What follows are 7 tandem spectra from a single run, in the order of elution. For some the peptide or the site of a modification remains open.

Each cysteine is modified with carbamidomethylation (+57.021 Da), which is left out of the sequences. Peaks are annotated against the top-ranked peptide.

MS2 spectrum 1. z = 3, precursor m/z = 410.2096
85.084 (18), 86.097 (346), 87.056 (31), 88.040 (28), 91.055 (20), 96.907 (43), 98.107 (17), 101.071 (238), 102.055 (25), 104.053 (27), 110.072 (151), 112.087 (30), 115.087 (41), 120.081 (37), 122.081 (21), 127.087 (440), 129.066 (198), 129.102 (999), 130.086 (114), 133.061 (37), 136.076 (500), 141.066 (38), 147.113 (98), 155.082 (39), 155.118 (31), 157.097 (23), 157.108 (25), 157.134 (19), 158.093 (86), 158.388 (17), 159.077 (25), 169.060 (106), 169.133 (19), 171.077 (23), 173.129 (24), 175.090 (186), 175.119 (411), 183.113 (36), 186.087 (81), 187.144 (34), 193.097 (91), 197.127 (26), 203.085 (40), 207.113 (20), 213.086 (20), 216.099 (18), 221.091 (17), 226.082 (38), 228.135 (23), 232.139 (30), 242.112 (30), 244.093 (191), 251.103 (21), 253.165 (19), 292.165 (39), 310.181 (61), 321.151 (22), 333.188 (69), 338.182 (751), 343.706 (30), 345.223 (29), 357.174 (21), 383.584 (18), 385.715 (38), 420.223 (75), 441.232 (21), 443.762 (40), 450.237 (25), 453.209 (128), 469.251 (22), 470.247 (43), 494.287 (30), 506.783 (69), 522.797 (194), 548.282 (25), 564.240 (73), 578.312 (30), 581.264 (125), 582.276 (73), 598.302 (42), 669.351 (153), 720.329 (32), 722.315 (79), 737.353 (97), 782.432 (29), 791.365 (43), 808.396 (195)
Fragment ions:
88.04 D immonium
101.07 a2
112.09 R-NH3 immonium
129.07 b2
136.08 Y immonium
157.11 y1-H2O
158.09 y1-NH3
175.12 y1
228.14 int(AGV)
338.18 y2
420.22 b4
453.21 y3
548.28 b6
564.24 y4-NH3
581.26 y4
720.33 y6-NH3
737.35 y6
791.37 y7-NH3
808.40 y7
Likeliest peptide: AGYKAGVQDYR with an M+1 precursor
Estimated probability: 99%
Calculated monoisotopic mass: 1226.6044 Da
Residues whose order the peaks leave open: A1-G2, Y3-K4

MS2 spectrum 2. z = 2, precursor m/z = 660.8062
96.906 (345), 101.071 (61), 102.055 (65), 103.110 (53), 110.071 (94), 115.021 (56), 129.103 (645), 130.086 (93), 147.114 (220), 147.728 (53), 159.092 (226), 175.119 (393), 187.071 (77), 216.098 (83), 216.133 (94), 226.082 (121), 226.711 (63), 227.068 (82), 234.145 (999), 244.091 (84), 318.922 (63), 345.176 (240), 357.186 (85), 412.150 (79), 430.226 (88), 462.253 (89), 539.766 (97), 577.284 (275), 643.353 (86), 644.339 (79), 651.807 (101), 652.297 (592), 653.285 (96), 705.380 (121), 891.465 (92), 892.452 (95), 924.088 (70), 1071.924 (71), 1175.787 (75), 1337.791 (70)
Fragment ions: none
Likeliest peptide: no confident match

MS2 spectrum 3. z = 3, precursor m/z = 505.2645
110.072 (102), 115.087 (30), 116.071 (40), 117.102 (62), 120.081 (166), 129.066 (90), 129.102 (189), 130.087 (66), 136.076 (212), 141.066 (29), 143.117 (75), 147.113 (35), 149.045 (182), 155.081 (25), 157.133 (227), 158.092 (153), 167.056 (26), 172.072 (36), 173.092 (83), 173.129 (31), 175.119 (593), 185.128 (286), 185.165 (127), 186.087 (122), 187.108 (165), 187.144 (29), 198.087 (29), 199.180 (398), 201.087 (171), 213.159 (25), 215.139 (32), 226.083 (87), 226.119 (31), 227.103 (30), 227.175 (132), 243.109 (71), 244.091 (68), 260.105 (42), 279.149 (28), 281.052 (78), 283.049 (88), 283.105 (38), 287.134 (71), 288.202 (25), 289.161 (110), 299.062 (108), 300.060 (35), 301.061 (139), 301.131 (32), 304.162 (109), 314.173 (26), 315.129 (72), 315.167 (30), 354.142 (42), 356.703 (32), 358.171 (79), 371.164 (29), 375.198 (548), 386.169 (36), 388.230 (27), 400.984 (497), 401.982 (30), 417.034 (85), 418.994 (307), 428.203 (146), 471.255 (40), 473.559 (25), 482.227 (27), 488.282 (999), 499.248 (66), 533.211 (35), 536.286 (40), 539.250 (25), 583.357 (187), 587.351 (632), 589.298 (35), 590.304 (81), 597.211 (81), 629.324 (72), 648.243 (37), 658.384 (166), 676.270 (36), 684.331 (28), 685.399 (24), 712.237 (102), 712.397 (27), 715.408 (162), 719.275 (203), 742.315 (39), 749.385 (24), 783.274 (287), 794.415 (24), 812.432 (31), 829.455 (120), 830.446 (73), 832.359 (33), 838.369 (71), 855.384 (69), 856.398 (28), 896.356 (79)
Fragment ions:
129.07 int(AG)
157.13 a2
158.09 y1-NH3
172.07 int(NG)
173.09 int(AE-CO)
175.12 y1
185.13 b2
185.17 int(VI-CO)
186.09 int(NA)
201.09 int(AE)
213.16 int(VI)
226.08 int(EN-H2O)
243.11 int(QN)
244.09 int(EN)
287.13 y2-NH3
304.16 y2
314.17 b3
315.13 int(AEN)
358.17 y3-NH3
371.16 int(NAGQ)
375.20 y3
386.17 int(AENA)
471.26 y4-NH3
482.23 b5-NH3
488.28 y4
499.25 b5
539.25 b6-NH3
587.35 y5
658.38 y6
684.33 b7
715.41 y7
812.43 y8-NH3
829.46 y8
838.37 b9-NH3
Likeliest peptide: IAENAGQNGAVIAER with an M+1 precursor
Estimated probability: 99%
Calculated monoisotopic mass: 1511.7692 Da
Residues whose order the peaks leave open: I1-A2, N4-A5, G6-Q7

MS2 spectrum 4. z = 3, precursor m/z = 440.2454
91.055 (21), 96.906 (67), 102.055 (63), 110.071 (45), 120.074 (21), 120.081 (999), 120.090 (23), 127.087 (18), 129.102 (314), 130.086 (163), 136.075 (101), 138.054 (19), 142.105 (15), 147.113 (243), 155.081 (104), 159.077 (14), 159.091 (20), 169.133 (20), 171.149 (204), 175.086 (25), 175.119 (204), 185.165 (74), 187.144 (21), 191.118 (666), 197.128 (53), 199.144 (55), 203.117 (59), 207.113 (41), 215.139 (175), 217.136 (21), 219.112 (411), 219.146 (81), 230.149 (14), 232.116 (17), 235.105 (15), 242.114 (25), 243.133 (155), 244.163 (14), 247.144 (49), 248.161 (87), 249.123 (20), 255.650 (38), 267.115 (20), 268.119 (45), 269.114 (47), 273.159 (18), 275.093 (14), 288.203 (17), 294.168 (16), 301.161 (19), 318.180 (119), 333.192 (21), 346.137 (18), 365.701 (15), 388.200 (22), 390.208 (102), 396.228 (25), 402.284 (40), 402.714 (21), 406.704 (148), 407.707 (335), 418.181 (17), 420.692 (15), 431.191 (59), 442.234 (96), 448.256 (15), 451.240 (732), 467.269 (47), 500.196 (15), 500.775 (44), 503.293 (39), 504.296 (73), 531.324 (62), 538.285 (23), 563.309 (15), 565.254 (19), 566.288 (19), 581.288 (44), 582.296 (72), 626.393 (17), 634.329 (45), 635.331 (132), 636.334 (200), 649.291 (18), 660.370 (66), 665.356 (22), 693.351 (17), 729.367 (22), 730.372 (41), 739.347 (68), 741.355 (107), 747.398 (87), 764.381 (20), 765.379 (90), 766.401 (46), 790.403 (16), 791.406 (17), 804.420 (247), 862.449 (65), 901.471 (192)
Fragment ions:
102.06 E immonium
120.08 F immonium
127.09 int(PG-CO)
155.08 int(PG)
169.13 int(VP-CO)
171.15 int(VV-CO)
175.12 y1
191.12 a2
197.13 int(VP)
199.14 int(VV)
219.11 b2
242.11 int(PGS)
247.14 int(FV)
318.18 b3
402.28 y3
402.71 y7 2+
442.23 y8-H2O 2+
451.24 y8 2+
500.20 int(PGSEE)
500.78 y9 2+
531.32 y4
660.37 y5
730.37 y6-NH3
747.40 y6
804.42 y7
901.47 y8
Likeliest peptide: AFVVPGSEEVKR with an M+1 precursor
Estimated probability: 99%
Calculated monoisotopic mass: 1316.7089 Da
Residues whose order the peaks leave open: A1-F2, V10-K11

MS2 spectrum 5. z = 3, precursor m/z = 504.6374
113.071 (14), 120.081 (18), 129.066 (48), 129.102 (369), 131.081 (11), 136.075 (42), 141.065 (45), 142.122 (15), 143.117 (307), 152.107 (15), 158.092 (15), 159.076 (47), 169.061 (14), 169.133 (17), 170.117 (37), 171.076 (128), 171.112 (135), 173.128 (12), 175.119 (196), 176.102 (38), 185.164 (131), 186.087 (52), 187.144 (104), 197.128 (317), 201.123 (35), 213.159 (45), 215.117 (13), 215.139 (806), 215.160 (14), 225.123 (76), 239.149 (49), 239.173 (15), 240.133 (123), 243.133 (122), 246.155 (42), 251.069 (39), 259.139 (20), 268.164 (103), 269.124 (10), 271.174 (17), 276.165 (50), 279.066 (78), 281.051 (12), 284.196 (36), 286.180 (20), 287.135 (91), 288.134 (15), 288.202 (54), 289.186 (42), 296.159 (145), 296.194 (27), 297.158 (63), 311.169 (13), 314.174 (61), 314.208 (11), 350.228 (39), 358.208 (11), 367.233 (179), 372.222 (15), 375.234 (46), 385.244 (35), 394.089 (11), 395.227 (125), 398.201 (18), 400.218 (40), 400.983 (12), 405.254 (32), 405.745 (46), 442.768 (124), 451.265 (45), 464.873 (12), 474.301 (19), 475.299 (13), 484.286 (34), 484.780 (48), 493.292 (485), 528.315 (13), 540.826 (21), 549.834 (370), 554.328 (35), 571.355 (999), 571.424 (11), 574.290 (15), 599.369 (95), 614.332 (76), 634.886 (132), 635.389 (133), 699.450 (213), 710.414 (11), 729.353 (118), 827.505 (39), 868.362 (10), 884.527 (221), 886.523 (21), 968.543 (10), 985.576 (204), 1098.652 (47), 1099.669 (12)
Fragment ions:
131.08 int(TG-CO)
141.07 int(TG-H2O)
143.12 int(AV-CO)
158.09 y1-NH3
159.08 int(TG)
169.13 int(PV-CO)
171.11 int(AV)
173.13 int(VT-CO)
175.12 y1
185.16 int(VI-CO)
186.09 int(GQ)
197.13 int(PV)
201.12 int(VT)
213.16 int(VI)
215.14 a2
225.12 b2-H2O
243.13 b2
259.14 y2-NH3
269.12 int(TGQ-H2O)
276.17 y2
284.20 int(LAV)
286.18 y5 2+
287.14 int(TGQ)
296.16 b3-H2O
296.19 int(PVV)
314.17 b3
314.21 int(VIT)
350.23 y6 2+
358.21 y3-NH3
375.23 y3
385.24 int(AVIT)
395.23 b4-H2O
400.22 int(ITGQ)
405.25 y7-H2O 2+
405.75 y7-NH3 2+
442.77 y8 2+
474.30 y4
484.29 y9-H2O 2+
484.78 y9-NH3 2+
493.29 y9 2+
540.83 y10-H2O 2+
549.83 y10 2+
554.33 y5-NH3
571.36 y5
599.37 y11 2+
634.89 y12 2+
635.39 y12 2+ 13C
699.45 y6
827.51 y7
884.53 y8
968.54 y9-NH3
985.58 y9
1098.65 y10
Likeliest peptide: ELAVITGQKPVVTR with an M+1 precursor
Estimated probability: 99%
Calculated monoisotopic mass: 1509.8879 Da
Residues whose order the peaks leave open: E1-L2

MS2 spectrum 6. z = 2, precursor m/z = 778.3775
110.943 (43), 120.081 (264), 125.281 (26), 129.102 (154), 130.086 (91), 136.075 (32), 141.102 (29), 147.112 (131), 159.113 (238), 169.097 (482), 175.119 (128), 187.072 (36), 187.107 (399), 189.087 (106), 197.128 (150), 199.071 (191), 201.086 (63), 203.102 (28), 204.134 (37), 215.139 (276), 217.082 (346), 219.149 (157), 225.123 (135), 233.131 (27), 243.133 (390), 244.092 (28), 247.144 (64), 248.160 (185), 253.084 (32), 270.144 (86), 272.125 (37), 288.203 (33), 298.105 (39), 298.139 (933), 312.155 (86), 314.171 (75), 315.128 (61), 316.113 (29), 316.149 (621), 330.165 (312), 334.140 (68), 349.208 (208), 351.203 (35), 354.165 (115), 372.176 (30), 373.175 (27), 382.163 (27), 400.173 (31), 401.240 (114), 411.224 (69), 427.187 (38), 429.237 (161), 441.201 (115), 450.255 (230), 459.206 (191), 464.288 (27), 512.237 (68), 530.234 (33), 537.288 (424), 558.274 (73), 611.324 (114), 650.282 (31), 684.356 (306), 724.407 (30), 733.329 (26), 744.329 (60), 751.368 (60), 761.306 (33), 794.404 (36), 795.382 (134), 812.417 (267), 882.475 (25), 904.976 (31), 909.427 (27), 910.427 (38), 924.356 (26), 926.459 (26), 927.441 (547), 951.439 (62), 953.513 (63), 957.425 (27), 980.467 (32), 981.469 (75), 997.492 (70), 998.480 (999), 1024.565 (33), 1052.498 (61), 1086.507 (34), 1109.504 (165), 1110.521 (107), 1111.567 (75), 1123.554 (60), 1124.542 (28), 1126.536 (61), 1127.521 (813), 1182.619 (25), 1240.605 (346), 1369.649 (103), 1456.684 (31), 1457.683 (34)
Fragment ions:
120.08 F immonium
129.10 y1-H2O
130.09 y1-NH3
147.11 y1
159.11 a2
169.10 b2-H2O
187.07 int(AN[+0.9840])
187.11 b2
189.09 int(ST)
199.07 int(SE-H2O)
201.09 int(EA)
203.10 int(TT)
215.14 int(EL-CO)
217.08 int(SE)
225.12 int(EL-H2O)
243.13 int(EL)
244.09 int(N[+0.9840]Q)
248.16 y2
298.11 int(EAN[+0.9840]-H2O)
298.14 b3-H2O
312.16 int(SEL-H2O)
314.17 int(LEA)
315.13 int(AN[+0.9840]Q)
316.11 int(EAN[+0.9840])
316.15 b3
330.17 int(SEL)
349.21 y3
354.17 int(ELE-H2O)
372.18 int(ELE)
401.24 a4
411.22 b4-H2O
429.24 b4
450.26 y4
459.21 int(SELE)
537.29 y5
558.27 b5
684.36 y6
794.40 y7-H2O
795.38 y7-NH3
812.42 y7
909.43 y8-H2O
927.44 y8
980.47 y9-H2O
998.48 y9
1109.50 y10-H2O
1127.52 y10
1240.61 y11
1369.65 y12
1456.68 y13
1457.68 y13 13C
Likeliest peptide: VSELEAN[+0.9840]QFSTTTK
Estimated probability: 99%
Calculated monoisotopic mass: 1554.7413 Da
Precursor mass error: -0.6 ppm
Residues whose order the peaks leave open: none

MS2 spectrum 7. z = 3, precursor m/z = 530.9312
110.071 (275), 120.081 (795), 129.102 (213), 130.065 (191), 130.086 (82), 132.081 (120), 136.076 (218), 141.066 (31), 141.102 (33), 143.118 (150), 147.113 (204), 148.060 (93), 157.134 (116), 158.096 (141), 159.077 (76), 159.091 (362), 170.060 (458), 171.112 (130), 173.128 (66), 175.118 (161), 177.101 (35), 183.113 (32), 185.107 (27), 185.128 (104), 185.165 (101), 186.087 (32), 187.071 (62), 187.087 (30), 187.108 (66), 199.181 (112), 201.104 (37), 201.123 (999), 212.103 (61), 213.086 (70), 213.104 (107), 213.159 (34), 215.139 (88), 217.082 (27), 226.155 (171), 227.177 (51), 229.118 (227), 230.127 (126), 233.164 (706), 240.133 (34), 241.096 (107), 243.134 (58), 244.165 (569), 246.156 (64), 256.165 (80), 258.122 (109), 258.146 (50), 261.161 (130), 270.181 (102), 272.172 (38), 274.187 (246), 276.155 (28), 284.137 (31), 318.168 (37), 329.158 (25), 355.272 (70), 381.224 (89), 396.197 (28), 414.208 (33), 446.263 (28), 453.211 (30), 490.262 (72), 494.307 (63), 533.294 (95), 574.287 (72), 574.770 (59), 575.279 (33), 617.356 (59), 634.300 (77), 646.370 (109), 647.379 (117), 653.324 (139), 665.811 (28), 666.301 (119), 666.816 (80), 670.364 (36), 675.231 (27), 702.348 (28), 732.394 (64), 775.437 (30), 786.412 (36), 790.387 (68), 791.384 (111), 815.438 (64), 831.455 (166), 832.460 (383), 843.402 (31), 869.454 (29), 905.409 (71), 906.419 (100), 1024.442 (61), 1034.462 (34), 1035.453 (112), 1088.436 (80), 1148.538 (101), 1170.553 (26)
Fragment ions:
110.07 H immonium
136.08 Y immonium
159.09 W immonium
175.12 y1
230.13 a2
258.12 b2
274.19 y2
329.16 b3
453.21 y7 2+
490.26 y4
653.32 y5
790.39 y6
791.38 y6 13C
905.41 y7
906.42 y7 13C
1034.46 y8
Likeliest peptide: WAAIIEDHYSEVR with an M+2 precursor
Estimated probability: 98%
Calculated monoisotopic mass: 1587.7682 Da
Residues whose order the peaks leave open: W1-A2, S10-E11

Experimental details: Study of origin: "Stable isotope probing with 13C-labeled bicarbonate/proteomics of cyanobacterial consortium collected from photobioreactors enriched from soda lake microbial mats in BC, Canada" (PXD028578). Experimental condition: organism: cyanobacterial consortium (Candidatus Phormidium alkaliphilum with heterotrophic bacteria); material: cell pellet; treatment: 13C-bicarbonate (2% 13C); setting: stirred photobioreactor, 16:8 h light:dark. Proteins were digested with trypsin. MS/MS on Q Exactive, fragmentation by HCD.